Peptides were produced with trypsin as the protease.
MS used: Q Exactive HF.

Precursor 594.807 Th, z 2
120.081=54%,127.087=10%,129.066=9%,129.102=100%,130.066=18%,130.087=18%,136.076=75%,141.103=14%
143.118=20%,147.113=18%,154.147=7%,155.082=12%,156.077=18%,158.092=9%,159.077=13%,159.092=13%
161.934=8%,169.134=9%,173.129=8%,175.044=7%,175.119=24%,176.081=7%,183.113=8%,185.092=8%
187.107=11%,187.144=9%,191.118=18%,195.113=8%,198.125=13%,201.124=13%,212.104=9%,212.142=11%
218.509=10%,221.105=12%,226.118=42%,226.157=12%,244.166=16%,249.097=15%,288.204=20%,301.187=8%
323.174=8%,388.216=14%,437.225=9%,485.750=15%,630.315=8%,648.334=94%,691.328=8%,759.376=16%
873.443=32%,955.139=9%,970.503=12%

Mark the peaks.
120.08 is immonium F | 127.09 is int(GP-28) | 129.10 is y1-18 | 130.09 is y1-17 | 136.08 is immonium Y | 147.11 is y1 | 155.08 is int(GP) | 191.12 is a2 | 195.11 is int(PP) | 198.13 is int(PQ-28) | 226.12 is int(PQ) | 244.17 is y2 | 301.19 is y3 | 388.22 is y4 | 437.23 is y8^2+ | 485.75 is y9^2+ | 630.32 is y6-18 | 648.33 is y6 | 759.38 is y7-17 | 873.44 is y8 | 970.50 is y9

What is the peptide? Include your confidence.
FAPPQPYSGPK
How sure: 99%

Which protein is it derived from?
Acetylcholinesterase (IFM46972_06974, A0A8H3P3G2, Aspergillus udagawae), residues 203 to 213 (not unique: other genes encoding it, 6).

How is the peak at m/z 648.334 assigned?
For m/z 648.334, the assignment is y6: the last 6 residues (PYSGPK), charge 1+.